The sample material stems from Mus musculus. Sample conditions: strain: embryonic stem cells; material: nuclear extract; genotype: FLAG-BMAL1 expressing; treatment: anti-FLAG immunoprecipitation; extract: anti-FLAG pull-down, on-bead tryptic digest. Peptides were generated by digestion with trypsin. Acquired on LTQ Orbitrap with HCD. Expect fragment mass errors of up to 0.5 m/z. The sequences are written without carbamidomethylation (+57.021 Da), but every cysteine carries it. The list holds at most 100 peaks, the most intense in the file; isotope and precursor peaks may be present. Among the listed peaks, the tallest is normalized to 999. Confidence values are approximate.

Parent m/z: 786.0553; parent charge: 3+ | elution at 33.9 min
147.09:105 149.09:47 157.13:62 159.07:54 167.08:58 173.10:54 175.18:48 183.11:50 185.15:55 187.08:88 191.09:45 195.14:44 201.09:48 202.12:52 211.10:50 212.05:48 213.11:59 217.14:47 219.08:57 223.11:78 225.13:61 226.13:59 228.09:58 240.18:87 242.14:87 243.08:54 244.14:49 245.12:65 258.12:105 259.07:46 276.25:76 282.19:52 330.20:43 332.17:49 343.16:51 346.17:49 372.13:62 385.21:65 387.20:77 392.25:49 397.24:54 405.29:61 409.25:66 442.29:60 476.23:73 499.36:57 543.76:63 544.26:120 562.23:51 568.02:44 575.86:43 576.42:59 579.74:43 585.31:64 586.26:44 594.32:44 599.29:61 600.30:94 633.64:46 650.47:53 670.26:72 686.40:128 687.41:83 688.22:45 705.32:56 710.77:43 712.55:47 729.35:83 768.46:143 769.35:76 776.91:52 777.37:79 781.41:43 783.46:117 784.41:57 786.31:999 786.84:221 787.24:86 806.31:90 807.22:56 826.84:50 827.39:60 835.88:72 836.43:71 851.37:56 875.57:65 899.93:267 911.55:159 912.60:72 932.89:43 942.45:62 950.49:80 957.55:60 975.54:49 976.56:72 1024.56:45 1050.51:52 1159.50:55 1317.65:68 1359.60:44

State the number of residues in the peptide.
20 residues.

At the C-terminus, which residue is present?
Lysine, symbol K.

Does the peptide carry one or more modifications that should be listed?
Modifications to report: none.

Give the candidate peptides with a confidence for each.
- LREAELAQKEEEEDPLAEEK	high, 99%

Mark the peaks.
y1 147.09; a2 242.14; y2-H2O 258.12; y2 276.25; y3-H2O 387.20; b7 2+ 392.25; y3 405.29; a4 442.29; y4 476.23; b10-H2O 2+ 575.86; b10 2+ 585.31; b5 599.29; y6 686.40; b7 783.46; b14 2+ 835.88; b15-H2O 2+ 875.57; b8 911.55; b8 isotope 912.60; b17 2+ 976.56; y11 1317.65

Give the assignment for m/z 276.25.
m/z 276.25 = y2; the last 2 residues (EK), charge 1+.